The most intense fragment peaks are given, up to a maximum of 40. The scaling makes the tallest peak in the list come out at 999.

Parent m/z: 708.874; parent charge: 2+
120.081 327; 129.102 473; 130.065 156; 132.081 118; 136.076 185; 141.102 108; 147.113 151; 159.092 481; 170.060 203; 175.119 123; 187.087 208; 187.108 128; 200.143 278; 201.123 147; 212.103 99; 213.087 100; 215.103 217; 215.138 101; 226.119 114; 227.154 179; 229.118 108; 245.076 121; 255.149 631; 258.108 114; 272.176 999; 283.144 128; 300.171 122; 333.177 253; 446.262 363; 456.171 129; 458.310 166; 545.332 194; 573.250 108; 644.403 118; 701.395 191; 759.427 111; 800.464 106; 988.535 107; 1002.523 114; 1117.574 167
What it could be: {"WIETQDVVLGEK": 0.99}
PTMs: none
Monoisotopic mass: 1415.7296 Da
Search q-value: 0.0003
Precursor neutral mass: 1415.733 Da
Order not fixed by the main ion series: W1-I2, T4-Q5, G10-E11
What each peak is: 147.113 -> y1, 333.177 -> y3, 446.262 -> y4, 545.332 -> y5, 644.403 -> y6, 759.427 -> y7, 988.535 -> y9, 1117.574 -> y10, 300.171 -> b2, 129.102 -> y1-H2O, 272.176 -> a2, 159.092 -> immonium W

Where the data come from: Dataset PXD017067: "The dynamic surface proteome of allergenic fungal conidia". Sample details: organism: Alternaria alternata; material: resting conidia. Protease for the digest: trypsin. MS used: Q Exactive.